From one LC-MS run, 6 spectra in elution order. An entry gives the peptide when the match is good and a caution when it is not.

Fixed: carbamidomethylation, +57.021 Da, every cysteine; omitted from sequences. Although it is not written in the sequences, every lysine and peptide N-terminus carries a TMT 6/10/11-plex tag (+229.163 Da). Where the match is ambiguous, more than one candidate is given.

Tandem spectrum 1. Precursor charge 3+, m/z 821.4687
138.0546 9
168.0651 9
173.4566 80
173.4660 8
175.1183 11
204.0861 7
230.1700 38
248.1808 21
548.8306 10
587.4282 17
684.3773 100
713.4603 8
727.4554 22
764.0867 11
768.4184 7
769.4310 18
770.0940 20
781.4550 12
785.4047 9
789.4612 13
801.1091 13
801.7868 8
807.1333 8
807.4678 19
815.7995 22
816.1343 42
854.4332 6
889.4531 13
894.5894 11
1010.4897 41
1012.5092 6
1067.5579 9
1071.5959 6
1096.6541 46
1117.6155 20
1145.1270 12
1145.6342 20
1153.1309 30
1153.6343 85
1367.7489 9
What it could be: unassigned

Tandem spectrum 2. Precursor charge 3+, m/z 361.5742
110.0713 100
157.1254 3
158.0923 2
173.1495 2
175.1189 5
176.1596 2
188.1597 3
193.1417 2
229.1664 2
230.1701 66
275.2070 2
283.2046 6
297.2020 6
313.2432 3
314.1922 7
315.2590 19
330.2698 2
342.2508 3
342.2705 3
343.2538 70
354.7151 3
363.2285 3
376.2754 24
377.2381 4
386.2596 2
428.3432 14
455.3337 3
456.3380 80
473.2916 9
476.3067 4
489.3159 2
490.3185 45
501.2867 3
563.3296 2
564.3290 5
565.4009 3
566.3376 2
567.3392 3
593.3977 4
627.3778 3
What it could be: no reliable match

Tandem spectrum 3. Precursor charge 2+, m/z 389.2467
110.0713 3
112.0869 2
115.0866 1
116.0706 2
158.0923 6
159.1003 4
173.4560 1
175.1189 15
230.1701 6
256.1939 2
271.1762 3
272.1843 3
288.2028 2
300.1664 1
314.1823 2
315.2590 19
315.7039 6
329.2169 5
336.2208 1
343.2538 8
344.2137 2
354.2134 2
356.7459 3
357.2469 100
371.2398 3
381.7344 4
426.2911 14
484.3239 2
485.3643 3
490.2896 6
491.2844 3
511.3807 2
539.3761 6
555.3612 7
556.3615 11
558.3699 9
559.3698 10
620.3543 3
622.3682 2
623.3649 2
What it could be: unknown

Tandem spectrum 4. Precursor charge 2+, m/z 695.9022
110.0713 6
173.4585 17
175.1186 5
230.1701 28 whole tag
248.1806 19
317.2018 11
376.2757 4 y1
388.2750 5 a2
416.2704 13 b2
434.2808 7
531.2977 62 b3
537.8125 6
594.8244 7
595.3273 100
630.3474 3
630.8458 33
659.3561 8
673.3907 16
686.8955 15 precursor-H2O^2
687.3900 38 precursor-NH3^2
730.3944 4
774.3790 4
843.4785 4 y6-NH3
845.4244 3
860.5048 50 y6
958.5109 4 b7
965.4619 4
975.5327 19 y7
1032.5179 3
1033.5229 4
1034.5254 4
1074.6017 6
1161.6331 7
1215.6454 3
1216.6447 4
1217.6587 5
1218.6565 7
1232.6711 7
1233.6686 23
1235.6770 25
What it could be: {"VSDANLEGK": "20%", "SVDANLEGK": "10%"}

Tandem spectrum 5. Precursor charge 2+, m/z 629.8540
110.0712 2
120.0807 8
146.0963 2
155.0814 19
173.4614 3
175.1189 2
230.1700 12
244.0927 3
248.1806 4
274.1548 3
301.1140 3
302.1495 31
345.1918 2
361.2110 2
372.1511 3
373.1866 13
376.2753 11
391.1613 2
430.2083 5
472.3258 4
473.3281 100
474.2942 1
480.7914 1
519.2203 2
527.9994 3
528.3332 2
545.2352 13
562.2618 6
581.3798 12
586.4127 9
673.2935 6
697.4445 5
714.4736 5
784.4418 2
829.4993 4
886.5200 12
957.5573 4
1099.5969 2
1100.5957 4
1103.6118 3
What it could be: no reliable match

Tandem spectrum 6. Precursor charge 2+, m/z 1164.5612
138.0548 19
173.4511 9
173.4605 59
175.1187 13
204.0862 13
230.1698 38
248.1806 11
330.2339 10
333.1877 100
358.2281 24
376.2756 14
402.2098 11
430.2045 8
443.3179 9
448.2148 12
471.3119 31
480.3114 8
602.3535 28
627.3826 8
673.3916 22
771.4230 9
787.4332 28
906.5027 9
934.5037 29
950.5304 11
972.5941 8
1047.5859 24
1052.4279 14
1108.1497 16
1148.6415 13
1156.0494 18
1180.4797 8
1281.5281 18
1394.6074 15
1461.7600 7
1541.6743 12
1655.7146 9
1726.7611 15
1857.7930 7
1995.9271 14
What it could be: unassigned

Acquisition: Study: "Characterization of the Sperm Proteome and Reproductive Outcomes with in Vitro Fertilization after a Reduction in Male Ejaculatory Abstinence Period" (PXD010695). Sampled organism(s): Homo sapiens. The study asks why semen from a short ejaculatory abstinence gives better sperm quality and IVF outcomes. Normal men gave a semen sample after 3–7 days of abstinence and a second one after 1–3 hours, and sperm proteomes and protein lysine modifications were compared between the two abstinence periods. Sample conditions: material: sperm from semen; clinical group: normal. The protease used was trypsin. Fragment spectra were generated by HCD and measured on Orbitrap Fusion.